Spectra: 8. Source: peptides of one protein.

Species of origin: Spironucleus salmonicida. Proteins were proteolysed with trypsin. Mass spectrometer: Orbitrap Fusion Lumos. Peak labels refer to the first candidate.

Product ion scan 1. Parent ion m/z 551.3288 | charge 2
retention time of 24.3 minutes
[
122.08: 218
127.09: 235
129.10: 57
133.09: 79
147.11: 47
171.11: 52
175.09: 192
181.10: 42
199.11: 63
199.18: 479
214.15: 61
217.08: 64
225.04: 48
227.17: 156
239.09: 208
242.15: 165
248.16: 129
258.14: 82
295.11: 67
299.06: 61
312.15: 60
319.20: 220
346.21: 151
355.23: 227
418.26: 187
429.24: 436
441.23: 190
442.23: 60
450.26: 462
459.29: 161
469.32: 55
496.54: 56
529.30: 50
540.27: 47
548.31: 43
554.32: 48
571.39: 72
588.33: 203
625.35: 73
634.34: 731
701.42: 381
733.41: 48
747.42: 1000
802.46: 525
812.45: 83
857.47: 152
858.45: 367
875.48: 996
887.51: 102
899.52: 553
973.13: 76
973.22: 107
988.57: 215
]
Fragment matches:
147.11	y1
248.16	y2
319.20	y3
418.26	y4
634.34	y6
747.42	y7
875.48	y8
988.57	y9
227.17	b2
355.23	b3
129.10	y1-H2O
529.30	y5-H2O
857.47	y8-H2O
858.45	y8-NH3
429.24	y8-H2O++
199.18	a2
171.11	int. VA
214.15	int. LQ-CO
217.08	int. SE
242.15	int. LQ
Shortlist:
  ILQISEVATK [firm]
Probable co-eluting peptide: AMPTIEIAQK/2 at m/z 551.30, with y3 346.21, y4 459.29, y5 588.33, y6 701.42, y7 802.46, y8 899.52

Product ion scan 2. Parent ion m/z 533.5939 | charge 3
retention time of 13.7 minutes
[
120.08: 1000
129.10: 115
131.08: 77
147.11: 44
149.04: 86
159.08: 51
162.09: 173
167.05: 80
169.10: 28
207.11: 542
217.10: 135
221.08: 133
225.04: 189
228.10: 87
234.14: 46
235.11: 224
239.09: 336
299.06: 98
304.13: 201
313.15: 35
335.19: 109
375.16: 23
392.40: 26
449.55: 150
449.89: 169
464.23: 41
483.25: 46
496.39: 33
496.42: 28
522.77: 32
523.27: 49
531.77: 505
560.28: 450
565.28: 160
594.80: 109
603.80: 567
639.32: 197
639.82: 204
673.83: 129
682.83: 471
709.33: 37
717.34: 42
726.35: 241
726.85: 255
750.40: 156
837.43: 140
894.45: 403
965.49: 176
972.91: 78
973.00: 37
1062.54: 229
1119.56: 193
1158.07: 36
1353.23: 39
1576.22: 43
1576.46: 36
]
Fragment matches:
147.11	y1
234.14	y2
335.19	y3
464.23	y4
565.28	y5
750.40	y7
837.43	y8
894.45	y9
965.49	y10
483.25	y10++
1062.54	y11
531.77	y11++
1119.56	y12
560.28	y12++
603.80	y13++
639.32	y14++
682.83	y15++
726.35	y16++
235.11	b2
129.10	y1-H2O
522.77	y11-H2O++
594.80	y13-H2O++
673.83	y15-H2O++
717.34	y16-H2O++
217.10	b2-H2O
304.13	b3-H2O
375.16	b4-H2O
207.11	a2
131.08	int. SA-CO
159.08	int. SA
169.10	int. PA
313.15	int. ASGP
120.08	immonium F
639.82	y14++ isotope
726.85	y16++ isotope
Shortlist:
  FSSASGPAGSGKTETSK [firm]

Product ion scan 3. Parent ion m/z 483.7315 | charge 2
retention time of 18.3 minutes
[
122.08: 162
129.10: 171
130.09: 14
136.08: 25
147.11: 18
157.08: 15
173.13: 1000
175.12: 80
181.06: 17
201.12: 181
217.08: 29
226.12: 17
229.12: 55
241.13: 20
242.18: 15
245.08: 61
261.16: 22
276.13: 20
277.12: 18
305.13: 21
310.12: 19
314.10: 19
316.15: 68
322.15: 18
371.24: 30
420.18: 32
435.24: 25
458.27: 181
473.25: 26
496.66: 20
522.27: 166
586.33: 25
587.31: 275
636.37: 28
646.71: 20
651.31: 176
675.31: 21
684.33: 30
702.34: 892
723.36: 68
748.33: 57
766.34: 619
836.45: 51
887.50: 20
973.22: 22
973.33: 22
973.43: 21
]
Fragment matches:
175.12	y1
322.15	y2
435.24	y3
522.27	y4
651.31	y5
766.34	y6
201.12	b2
316.15	b3
305.13	y2-NH3
371.24	y3-CH4SO
458.27	y4-CH4SO
587.31	y5-CH4SO
702.34	y6-CH4SO
748.33	y6-H2O
173.13	a2
217.08	int. ES
229.12	int. LD
245.08	int. DE
Shortlist:
  SLDESLM[Oxidation]R [firm]

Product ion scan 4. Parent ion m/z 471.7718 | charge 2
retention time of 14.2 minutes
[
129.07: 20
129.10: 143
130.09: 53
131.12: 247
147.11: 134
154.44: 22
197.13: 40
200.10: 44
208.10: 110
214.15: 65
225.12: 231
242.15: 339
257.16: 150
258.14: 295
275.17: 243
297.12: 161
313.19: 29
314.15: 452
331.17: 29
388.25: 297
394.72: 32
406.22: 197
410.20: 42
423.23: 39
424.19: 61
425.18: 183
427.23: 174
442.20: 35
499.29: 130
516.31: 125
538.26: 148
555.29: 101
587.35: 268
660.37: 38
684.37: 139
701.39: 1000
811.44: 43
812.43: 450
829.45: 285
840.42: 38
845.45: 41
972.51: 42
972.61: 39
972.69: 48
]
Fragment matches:
147.11	y1
275.17	y2
388.25	y3
516.31	y4
587.35	y5
701.39	y6
829.45	y7
242.15	b2
427.23	b4
555.29	b5
129.10	y1-H2O
130.09	y1-NH3
257.16	y2-H2O
258.14	y2-NH3
499.29	y4-NH3
684.37	y6-NH3
812.43	y7-NH3
225.12	b2-NH3
410.20	b4-NH3
538.26	b5-NH3
214.15	a2
200.10	int. AQ
313.19	int. AQI
314.15	int. QNA
442.20	int. QNAQ
Shortlist:
  IQNAQIQK [firm]

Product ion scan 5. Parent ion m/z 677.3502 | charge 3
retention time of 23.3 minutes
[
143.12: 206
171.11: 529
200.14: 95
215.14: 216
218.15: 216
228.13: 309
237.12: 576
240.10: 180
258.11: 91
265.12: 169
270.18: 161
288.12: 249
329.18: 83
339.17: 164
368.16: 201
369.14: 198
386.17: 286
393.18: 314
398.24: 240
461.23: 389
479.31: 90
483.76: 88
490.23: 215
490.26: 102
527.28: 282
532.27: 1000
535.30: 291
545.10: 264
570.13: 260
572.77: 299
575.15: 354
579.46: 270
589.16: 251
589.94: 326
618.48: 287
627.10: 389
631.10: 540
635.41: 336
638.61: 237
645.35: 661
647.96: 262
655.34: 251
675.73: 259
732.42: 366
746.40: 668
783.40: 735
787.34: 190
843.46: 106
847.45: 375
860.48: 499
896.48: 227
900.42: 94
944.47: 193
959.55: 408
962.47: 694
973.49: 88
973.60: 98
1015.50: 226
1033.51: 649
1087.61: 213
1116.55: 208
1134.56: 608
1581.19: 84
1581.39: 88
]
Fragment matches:
218.15	y2
461.23	y4
532.27	y5
645.35	y6
746.40	y7
847.45	y8
962.47	y9
1033.51	y10
1134.56	y11
171.11	b2
270.18	b3
398.24	b4
527.28	b5
655.34	b6
783.40	b7
896.48	b8
200.14	y2-H2O
329.18	y3-H2O
944.47	y9-H2O
1015.50	y10-H2O
1116.55	y11-H2O
143.12	a2
215.14	int. IT
228.13	int. VQ
240.10	int. QE-H2O
258.11	int. QE
288.12	int. TAD
368.16	int. QEQ-H2O
386.17	int. QEQ
Shortlist:
  VAVQEQQITADTTLANEAK [firm]
Probable co-eluting peptide: TYQVQLSNGLTK/2 at m/z 676.36, with b2 265.12, b3 393.18, y7 732.42, y8 860.48, y9 959.55, y10 1087.61

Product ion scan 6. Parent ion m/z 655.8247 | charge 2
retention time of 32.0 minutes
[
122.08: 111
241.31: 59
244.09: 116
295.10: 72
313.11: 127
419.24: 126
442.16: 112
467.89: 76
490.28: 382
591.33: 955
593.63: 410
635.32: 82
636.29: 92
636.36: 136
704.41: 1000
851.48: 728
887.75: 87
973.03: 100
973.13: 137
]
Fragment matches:
419.24	y3
490.28	y4
591.33	y5
704.41	y6
851.48	y7
313.11	b3-H2O
442.16	b4-H2O
244.09	int. NE
Shortlist:
  ESNEFLTAMLR [firm]

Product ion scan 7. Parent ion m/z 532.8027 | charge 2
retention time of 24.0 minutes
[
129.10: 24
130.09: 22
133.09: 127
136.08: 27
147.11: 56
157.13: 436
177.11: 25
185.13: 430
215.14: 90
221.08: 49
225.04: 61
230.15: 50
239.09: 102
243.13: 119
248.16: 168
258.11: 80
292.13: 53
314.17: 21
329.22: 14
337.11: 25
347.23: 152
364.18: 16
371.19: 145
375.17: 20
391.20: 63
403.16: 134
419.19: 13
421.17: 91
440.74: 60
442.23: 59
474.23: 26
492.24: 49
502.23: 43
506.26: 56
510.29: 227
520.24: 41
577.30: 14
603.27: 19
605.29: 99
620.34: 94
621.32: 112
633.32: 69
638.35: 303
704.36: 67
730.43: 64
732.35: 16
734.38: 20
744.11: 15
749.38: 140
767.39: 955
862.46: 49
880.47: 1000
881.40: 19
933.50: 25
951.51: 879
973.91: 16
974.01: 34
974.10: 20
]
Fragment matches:
147.11	y1
248.16	y2
347.23	y3
510.29	y4
638.35	y5
767.39	y6
880.47	y7
440.74	y7++
951.51	y8
185.13	b2
129.10	y1-H2O
130.09	y1-NH3
230.15	y2-H2O
329.22	y3-H2O
620.34	y5-H2O
621.32	y5-NH3
749.38	y6-H2O
862.46	y7-H2O
933.50	y8-H2O
157.13	a2
215.14	int. IE-CO
243.13	int. IE
258.11	int. EQ
292.13	int. QY
314.17	int. AIE
364.18	int. YVT
371.19	int. IEQ
391.20	int. QYV
403.16	int. EQY-H2O
421.17	int. EQY
442.23	int. AIEQ
492.24	int. QYVT
520.24	int. EQYV
136.08	immonium Y
Shortlist:
  IAIEQYVTK [firm]

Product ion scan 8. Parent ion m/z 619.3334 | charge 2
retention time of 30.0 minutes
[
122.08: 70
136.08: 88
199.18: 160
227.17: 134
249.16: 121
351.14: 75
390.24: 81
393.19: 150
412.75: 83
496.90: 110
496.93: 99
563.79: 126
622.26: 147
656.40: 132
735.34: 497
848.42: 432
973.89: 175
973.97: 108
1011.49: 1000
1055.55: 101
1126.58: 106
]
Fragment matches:
393.19	y3
622.26	y5
735.34	y6
848.42	y7
1011.49	y8
227.17	b2
390.24	b3
199.18	a2
136.08	immonium Y
Shortlist:
  IIYLLNDSMR [firm]

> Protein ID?
Dynein heavy chain (SS50377_17131, V6LF91).